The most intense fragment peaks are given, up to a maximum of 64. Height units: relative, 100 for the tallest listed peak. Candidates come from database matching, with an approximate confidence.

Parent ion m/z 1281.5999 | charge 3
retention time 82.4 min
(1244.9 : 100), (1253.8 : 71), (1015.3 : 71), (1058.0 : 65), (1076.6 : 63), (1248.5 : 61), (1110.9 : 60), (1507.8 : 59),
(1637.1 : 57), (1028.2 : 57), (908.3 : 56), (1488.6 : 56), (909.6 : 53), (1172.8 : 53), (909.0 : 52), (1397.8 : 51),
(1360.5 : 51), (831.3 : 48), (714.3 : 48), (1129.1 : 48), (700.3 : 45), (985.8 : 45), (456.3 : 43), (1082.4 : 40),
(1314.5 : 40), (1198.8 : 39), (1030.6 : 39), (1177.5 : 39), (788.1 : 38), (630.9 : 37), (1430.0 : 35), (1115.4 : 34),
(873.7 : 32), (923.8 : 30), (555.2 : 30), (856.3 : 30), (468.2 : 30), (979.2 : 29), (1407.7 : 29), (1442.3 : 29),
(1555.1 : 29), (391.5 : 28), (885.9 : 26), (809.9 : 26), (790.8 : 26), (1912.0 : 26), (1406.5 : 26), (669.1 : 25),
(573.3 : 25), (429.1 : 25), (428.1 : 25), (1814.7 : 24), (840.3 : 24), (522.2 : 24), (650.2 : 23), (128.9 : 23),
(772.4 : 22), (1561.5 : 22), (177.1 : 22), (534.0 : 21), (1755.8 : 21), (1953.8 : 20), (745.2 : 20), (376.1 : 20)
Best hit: GFVVRDAPWTTGSNEKAPDMSSSEDFPSFGAPVTQK
Probability correct: 0.90
Mods: none
Chemical formula: C169H252N44O57S
Calculated monoisotopic mass: 3841.7894 Da
Precursor mass error: -3.0 ppm
Share of listed intensity explained: 18%
Species: Xenopus laevis
Measured neutral mass: 3841.778 Da
Fragment matches:
(1244.9 : 100) = ?, (1253.8 : 71) = ?, (1015.3 : 71) = b19++, (1058.0 : 65) = ?, (1076.6 : 63) = ?, (1248.5 : 61) = ?, (1110.9 : 60) = ?, (1507.8 : 59) = ?,
(1637.1 : 57) = ?, (1028.2 : 57) = b9, (908.3 : 56) = ?, (1488.6 : 56) = b14, (909.6 : 53) = ?, (1172.8 : 53) = ?, (909.0 : 52) = b17++, (1397.8 : 51) = ?,
(1360.5 : 51) = ?, (831.3 : 48) = ?, (714.3 : 48) = ?, (1129.1 : 48) = ?, (700.3 : 45) = y7, (985.8 : 45) = ?, (456.3 : 43) = ?, (1082.4 : 40) = ?,
(1314.5 : 40) = ?, (1198.8 : 39) = ?, (1030.6 : 39) = ?, (1177.5 : 39) = ?, (788.1 : 38) = ?, (630.9 : 37) = ?, (1430.0 : 35) = ?, (1115.4 : 34) = ?,
(873.7 : 32) = b16++, (923.8 : 30) = ?, (555.2 : 30) = ?, (856.3 : 30) = ?, (468.2 : 30) = ?, (979.2 : 29) = ?, (1407.7 : 29) = ?, (1442.3 : 29) = ?,
(1555.1 : 29) = ?, (391.5 : 28) = ?, (885.9 : 26) = ?, (809.9 : 26) = ?, (790.8 : 26) = ?, (1912.0 : 26) = ?, (1406.5 : 26) = b26++, (669.1 : 25) = ?,
(573.3 : 25) = ?, (429.1 : 25) = ?, (428.1 : 25) = ?, (1814.7 : 24) = y17, (840.3 : 24) = ?, (522.2 : 24) = ?, (650.2 : 23) = ?, (128.9 : 23) = y1-H2O,
(772.4 : 22) = ?, (1561.5 : 22) = ?, (177.1 : 22) = a2, (534.0 : 21) = ?, (1755.8 : 21) = ?, (1953.8 : 20) = ?, (745.2 : 20) = b7, (376.1 : 20) = y3

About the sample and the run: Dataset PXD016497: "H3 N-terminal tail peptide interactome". The sample was sourced from Xenopus laevis. Sample details: material: egg extract; extract: biotinylated H3.3 N-terminal tail peptide pull-down, streptavidin beads. Proteins were cut into peptides with trypsin. Instrument: Orbitrap Fusion (fragmentation by HCD). The fragment scans are low resolution (about ±0.5 m/z).